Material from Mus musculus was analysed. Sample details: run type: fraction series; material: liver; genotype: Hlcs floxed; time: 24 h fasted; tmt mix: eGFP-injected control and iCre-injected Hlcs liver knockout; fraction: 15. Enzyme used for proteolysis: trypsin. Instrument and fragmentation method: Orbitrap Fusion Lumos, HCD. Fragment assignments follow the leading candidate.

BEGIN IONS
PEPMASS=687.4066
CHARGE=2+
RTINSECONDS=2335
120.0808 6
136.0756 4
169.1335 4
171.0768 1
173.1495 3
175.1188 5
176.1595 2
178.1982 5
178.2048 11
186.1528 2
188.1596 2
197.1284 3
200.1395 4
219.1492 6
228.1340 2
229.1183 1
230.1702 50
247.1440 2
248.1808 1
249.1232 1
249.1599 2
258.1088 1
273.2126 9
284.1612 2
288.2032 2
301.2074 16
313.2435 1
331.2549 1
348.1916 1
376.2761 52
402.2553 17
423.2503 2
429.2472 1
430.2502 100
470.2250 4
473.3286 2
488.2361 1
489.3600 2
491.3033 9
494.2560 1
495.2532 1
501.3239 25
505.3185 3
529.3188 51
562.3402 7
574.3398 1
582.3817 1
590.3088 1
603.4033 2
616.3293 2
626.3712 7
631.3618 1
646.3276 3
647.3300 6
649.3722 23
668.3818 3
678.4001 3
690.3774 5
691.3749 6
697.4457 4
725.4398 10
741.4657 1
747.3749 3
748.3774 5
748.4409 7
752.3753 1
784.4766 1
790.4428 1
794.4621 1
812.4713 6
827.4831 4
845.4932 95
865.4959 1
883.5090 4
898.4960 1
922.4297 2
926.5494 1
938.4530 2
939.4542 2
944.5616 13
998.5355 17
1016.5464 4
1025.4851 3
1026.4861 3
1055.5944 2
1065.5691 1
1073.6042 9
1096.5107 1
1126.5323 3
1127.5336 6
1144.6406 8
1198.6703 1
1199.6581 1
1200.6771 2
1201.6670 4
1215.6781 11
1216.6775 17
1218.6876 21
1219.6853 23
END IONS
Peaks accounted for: 430.2502 b2, 845.4932 y6, 376.2761 y1, 529.3188 b3, 230.1702 intact tag, 501.3239 a3, 649.3722 y4, 402.2553 a2, 998.5355 b8, 301.2074 b1, 944.5616 y7, 725.4398 b5, 491.3033 y2, 1073.6042 y8, 273.2126 a1, 562.3402 y3, 626.3712 b4, 748.4409 y5, 812.4713 b6, 169.1335 int. VP-CO, 470.2250 int. PVSAD, 697.4457 a5, 883.5090 b7, 827.4831 y6-H2O, 678.4001 precursor-H2O²⁺, 197.1284 int. VP, 1055.5944 y8-H2O, 284.1612 int. PVS, 423.2503 y6²⁺, 631.3618 y4-H2O, 926.5494 y7-H2O, 784.4766 a6, 229.1183 int. EV, 865.4959 b7-H2O, 794.4621 b6-H2O
Best candidate: [TMT6plex]-AEVPVSADK[TMT6plex]
ID confidence: near certain
Calculated monoisotopic mass: 1372.7968 Da | Error: +1.4 ppm | Matched intensity: 71% | Backbone bonds with an ion: 8 of 8 | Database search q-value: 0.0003 | Observed mass: 1372.799 Da